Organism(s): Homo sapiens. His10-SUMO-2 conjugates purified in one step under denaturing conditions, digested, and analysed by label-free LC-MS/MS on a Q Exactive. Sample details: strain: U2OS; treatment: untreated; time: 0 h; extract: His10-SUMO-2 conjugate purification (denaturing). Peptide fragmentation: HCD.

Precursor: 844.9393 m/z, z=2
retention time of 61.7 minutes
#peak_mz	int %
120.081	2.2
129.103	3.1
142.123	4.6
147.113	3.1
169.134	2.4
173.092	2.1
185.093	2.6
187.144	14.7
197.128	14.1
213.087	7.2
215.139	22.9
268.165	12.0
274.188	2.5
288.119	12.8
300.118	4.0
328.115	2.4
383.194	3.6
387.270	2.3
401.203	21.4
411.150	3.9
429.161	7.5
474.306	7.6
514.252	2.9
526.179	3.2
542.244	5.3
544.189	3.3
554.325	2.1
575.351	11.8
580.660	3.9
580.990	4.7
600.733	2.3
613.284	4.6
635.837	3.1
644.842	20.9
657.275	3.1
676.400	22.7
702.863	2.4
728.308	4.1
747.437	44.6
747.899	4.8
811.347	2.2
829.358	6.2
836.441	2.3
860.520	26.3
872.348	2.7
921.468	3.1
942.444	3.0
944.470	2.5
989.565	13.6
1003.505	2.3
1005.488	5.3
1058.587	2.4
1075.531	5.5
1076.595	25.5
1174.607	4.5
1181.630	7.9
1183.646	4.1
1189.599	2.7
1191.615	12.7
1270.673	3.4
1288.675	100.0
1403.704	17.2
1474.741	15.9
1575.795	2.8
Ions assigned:
- 274.188: y2+
- 387.270: y3+
- 474.306: y4+
- 575.351: y5+
- 676.400: y6+
- 747.437: y7+
- 860.520: y8+
- 989.565: y9+
- 1076.595: y10+
- 1191.615: y11+
- 1288.675: y12+
- 644.842: y12++
- 1403.704: y13+
- 1474.741: y14+
- 1575.795: y15+
- 215.139: b2+
- 401.203: b4+
- 613.284: b6+
- 829.358: b8+
- 942.444: b9+
- 1058.587: y10-H2O+
- 1174.607: y11-NH3+
- 1270.673: y12-H2O+
- 635.837: y12-H2O++
- 197.128: b2-H2O+
- 268.165: b3-H2O+
- 383.194: b4-H2O+
- 811.347: b8-H2O+
- 187.144: a2+
- 173.092: TA internal
- 185.093: DP-CO internal
- 213.087: DP internal
- 288.119: TAD internal
- 300.118: PDS internal
- 328.115: DPD internal
- 429.161: PDSE internal
- 542.244: PDSEI internal
Leading candidate: LTADPDSEIATTSLRV
Conf.: firm
Molecular formula: C71H121N19O28 | Theoretical neutral mass: 1687.8628 Da | Precursor error: +0.7 ppm | Backbone bonds with an ion: 14 of 15 | Order not fixed by the main ion series: R15-V16